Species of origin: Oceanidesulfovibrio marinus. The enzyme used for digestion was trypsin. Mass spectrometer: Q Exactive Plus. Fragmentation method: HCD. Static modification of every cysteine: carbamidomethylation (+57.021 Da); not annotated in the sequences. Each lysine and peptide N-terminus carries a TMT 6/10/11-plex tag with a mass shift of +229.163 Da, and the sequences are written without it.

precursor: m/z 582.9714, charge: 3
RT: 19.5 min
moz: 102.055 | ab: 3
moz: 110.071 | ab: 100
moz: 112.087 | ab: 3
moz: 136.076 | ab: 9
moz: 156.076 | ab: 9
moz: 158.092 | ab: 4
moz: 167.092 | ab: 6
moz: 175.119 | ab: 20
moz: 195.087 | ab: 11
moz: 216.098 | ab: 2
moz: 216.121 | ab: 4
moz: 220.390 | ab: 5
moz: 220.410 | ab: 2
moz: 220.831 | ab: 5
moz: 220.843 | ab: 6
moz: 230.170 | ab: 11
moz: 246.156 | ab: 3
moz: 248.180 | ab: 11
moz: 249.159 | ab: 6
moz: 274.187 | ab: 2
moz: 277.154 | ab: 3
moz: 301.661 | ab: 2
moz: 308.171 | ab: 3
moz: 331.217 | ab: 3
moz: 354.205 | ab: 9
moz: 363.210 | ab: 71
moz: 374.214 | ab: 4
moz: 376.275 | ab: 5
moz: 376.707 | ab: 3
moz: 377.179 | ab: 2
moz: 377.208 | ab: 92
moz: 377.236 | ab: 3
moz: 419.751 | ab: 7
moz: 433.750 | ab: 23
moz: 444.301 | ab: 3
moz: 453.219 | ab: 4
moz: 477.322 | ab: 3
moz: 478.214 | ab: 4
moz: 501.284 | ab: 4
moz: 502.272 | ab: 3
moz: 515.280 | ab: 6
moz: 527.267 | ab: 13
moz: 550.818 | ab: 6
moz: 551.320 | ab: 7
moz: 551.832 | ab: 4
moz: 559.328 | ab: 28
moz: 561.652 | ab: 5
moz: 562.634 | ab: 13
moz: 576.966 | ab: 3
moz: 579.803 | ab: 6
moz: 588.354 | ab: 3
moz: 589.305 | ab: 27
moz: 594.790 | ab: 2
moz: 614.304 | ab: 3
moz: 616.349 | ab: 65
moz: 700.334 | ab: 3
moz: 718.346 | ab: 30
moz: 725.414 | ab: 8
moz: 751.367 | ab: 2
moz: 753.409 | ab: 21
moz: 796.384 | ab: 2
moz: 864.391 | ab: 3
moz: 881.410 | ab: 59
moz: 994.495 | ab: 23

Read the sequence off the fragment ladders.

Precursor (3+) at m/z 582.9714: neutral mass 1745.892 Da.

The y ladder begins at 19.018 (water plus a proton) and is read from the C-terminus:
y1 175.119: +156.101 = R
y2 246.156: +71.037 = A
y3 374.214: +128.058 = Q
y4 502.272: +128.058 = Q
y5 589.305: +87.033 = S
y6 718.346: +129.041 = E
y7 881.410: +163.064 = Y
y8 994.495: +113.085 = L/I
Beyond the last y ion, up to the whole peptide (MH+): 752.40 = an unread stretch

The b ions, taken from the N-terminus, build up from a proton (1.007):
b1 331.217: +330.210 = T with the terminal +229.16
b2 444.301: +113.084 = L/I
b3 559.328: +115.027 = D
b4 616.349: +57.021 = G
b5 753.409: +137.060 = H

The spectrum matches TLDGHLYESQQAR, whose calculated mass is 1745.890 Da. The steps do not tell L from I, so the letters chosen there are not shown by the ladders.

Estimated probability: 0.99
Matched peaks:
102.06 Imm-E
110.07 Imm-H
112.09 Imm-R-NH3
136.08 Imm-Y
158.09 y1-NH3
167.09 internal GH-CO
175.12 y1
195.09 internal GH
216.10 internal SQ
230.17 tag ion
246.16 y2
249.16 internal LY-CO
277.15 internal LY
308.17 internal GHL
331.22 b1
374.21 y3
377.21 b5++
433.75 b6++
444.30 b2
502.27 y4
515.28 b7++
559.33 b3
576.97 parent-H2O+++
579.80 b8++
588.35 a4
589.31 y5
594.79 y10++
616.35 b4
700.33 y6-H2O
718.35 y6
725.41 a5
753.41 b5
864.39 y7-NH3
881.41 y7
994.50 y8